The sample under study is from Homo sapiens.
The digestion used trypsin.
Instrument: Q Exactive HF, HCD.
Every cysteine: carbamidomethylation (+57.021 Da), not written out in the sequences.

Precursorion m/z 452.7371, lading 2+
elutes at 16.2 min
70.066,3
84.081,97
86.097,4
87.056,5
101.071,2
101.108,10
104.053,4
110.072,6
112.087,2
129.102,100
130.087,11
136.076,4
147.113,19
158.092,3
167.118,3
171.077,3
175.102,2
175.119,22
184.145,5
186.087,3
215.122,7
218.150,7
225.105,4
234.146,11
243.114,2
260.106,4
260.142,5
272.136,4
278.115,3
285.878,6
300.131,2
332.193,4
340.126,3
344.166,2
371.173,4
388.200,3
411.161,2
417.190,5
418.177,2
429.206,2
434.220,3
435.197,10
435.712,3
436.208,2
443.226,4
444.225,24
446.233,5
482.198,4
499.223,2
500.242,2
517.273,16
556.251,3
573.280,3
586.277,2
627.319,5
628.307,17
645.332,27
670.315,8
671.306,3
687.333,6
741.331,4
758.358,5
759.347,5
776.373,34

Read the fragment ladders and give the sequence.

The precursor ion at m/z 452.7371 carries charge 2+, so its neutral mass is 903.460 Da.

y-ion ladder, read starting at the C-terminus, from H2O plus a proton (19.018):
y1 147.113: +128.095 = K
y2 218.150: +71.037 = A
y3 332.193: +114.043 = N
y4 446.233: +114.040 = N
y5 517.273: +71.040 = A
y6 645.332: +128.059 = Q
y7 776.373: +131.041 = M
End of the y ladder to MH+: 128.09 = K

b series, reading in from the N-terminus, initial value a proton (1.007):
b2 260.142: +259.135 = possibly K + M (order not shown)
b3 388.200: +128.058 = Q
b5 573.280: +185.080 = possibly A + N, or G + Q (order not shown)
b7 758.358: +185.078 = possibly A + N, or G + Q (order not shown)
Delta (MH+ - H2O - last b): 128.10 = K

It matches KMQANNAK, which is 903.460 Da by calculation.

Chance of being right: 0.99
Identified fragments: 84.081 Imm-K-NH3; 87.056 Imm-N; 101.071 Imm-Q; 101.108 a(1); 104.053 Imm-M; 129.102 y(1)-H2O; 130.087 y(1)-NH3; 147.113 y(1); 218.150 y(2); 243.114 b(2)-NH3; 260.142 b(2); 300.131 int(ANN); 332.193 y(3); 344.166 b(6)++; 371.173 b(3)-NH3; 388.200 b(3); 429.206 y(4)-NH3; 444.225 parent-NH3++; 446.233 y(4); 500.242 y(5)-NH3; 517.273 y(5); 556.251 b(5)-NH3; 573.280 b(5); 628.307 y(6)-NH3; 645.332 y(6); 741.331 b(7)-NH3; 758.358 b(7); 759.347 y(7)-NH3; 776.373 y(7)